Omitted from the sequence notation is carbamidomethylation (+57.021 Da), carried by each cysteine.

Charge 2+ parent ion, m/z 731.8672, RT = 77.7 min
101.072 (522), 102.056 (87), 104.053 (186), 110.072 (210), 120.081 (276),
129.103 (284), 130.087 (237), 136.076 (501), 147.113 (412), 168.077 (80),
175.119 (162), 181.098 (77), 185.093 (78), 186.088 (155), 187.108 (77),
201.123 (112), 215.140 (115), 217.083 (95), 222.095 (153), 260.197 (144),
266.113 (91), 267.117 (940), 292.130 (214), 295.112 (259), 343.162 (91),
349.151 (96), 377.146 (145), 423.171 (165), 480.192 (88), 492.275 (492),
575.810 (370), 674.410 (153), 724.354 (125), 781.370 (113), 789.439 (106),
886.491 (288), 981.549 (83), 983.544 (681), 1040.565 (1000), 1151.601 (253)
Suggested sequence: MYQGPPDTAEIIK (confidence 99%)
Modified residues: none
Elemental formula: C65H103N15O21S
Theoretical neutral mass: 1461.7174 Da
Error: +1.7 ppm
Source protein: Alpha-ketoglutarate dehydrogenase component 4 (KGD4, P82909)
Peaks accounted for: 1040.565 y10, 267.117 a2, 983.544 y9, 101.072 imm(Q), 136.076 imm(Y), 492.275 y9(2+), 147.113 y1, 575.810 y11-H2O(2+), 886.491 y8, 129.103 y1-H2O, 295.112 b2, 1151.601 y11-NH3, 130.087 y1-NH3, 292.130 int(YQ), 104.053 imm(M), 423.171 b3, 186.088 int(QG), 674.410 y6, 260.197 y2, 789.439 y7, 349.151 int(YQG), 217.083 int(DT), 480.192 b4, 102.056 imm(E)

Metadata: Taxonomy: Homo sapiens. Sample conditions: material: saliva; clinical group: healthy; fraction: 2. Fragmented by HCD.